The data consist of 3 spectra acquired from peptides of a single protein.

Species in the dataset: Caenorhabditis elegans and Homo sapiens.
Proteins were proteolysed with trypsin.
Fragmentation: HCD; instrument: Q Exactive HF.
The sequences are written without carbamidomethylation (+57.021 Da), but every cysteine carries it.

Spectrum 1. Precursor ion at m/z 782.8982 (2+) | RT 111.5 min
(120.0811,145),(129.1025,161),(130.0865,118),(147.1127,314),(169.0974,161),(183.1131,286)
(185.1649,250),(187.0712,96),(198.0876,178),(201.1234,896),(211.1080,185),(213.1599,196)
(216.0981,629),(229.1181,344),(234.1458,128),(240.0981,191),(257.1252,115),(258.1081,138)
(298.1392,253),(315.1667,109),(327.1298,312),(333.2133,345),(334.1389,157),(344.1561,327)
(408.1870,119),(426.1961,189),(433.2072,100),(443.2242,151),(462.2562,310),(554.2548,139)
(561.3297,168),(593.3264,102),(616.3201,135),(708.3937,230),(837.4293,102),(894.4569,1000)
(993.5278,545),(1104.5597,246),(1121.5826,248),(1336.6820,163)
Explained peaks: immonium F 120.0811, y1-H2O 129.1025, y1-NH3 130.0865, y1 147.1127, internal GE 187.0712, internal SQ-H2O 198.0876, a2 201.1234, b2-H2O 211.1080, internal SQ 216.0981, b2 229.1181, internal QQ 257.1252, b3-H2O 298.1392, internal VSQ 315.1667, y3 333.2133, internal GEF 334.1389, internal SQQ 344.1561, b4-H2O 426.1961, internal VGEF 433.2072, internal VSQQ 443.2242, y4 462.2562, b5-H2O 554.2548, y5 561.3297, y11-H2O++ 616.3201, y6 708.3937, y7 837.4293, y8 894.4569, y9 993.5278, y10-NH3 1104.5597, y10 1121.5826, y12 1336.6820
Best hit: EVSQQVGEFVESVK - 0.99

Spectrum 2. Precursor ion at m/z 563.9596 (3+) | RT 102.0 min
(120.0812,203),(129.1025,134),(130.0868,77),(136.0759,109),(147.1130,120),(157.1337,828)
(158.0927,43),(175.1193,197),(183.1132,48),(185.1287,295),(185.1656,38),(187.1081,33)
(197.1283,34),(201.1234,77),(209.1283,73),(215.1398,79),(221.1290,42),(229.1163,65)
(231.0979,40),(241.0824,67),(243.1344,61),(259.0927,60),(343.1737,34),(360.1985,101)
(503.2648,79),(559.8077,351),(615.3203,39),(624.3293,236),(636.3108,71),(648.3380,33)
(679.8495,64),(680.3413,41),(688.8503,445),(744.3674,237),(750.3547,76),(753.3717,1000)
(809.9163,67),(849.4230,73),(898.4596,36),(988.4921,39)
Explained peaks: immonium F 120.0812, a2 157.1337, y1-NH3 158.0927, y1 175.1193, b2 185.1287, internal LE-CO 215.1398, internal EE-CO 231.0979, internal EE-H2O 241.0824, internal LE 243.1344, internal EE 259.0927, y3-NH3 343.1737, y3 360.1985, y8++ 503.2648, y9++ 559.8077, y10-H2O++ 615.3203, y10++ 624.3293, y5 636.3108, y11-H2O++ 679.8495, y11-NH3++ 680.3413, y11++ 688.8503, y12-H2O++ 744.3674, y6 750.3547, y12++ 753.3717, y13++ 809.9163, y7 849.4230, y8-NH3 988.4921
Best hit: ALEEELRVNFENAR - 0.99

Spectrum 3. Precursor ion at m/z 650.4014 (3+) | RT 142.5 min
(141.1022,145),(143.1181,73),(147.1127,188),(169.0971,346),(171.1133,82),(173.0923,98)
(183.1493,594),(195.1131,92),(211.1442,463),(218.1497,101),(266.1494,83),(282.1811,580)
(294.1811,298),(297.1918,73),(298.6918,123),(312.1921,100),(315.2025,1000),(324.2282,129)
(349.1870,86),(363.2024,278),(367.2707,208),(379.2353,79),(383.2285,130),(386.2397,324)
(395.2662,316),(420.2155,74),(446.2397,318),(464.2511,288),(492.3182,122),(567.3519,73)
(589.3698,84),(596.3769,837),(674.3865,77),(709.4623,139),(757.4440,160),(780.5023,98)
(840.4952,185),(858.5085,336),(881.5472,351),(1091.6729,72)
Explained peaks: a2 141.1022, y1 147.1127, b2 169.0971, internal AT 173.0923, internal PL-CO 183.1493, internal PP 195.1131, internal PL 211.1442, y2 218.1497, internal PPA 266.1494, b3 282.1811, internal TPI-H2O 294.1811, y3-H2O 297.1918, y6++ 298.6918, internal TPI 312.1921, y3 315.2025, internal PLL 324.2282, internal PPPA 363.2024, a4 367.2707, internal PLAP 379.2353, internal ATPI 383.2285, y4 386.2397, b4 395.2662, internal PPPAT 464.2511, b5 492.3182, b6 589.3698, y6 596.3769, y7 709.4623, y8 780.5023, b9-H2O 840.4952, b9 858.5085, y9 881.5472, y11 1091.6729
Best hit: APLLPPPATPITALPLAPAK - 0.99

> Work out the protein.
Lysosome-Related Organelle protein (lro-1, Q23179, Caenorhabditis elegans).

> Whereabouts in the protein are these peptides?
ALEEELRVNFENAR (38-51), EVSQQVGEFVESVK (107-120), APLLPPPATPITALPLAPAK (390-409).

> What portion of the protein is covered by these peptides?
That is 48 of 414 residues, so 12%.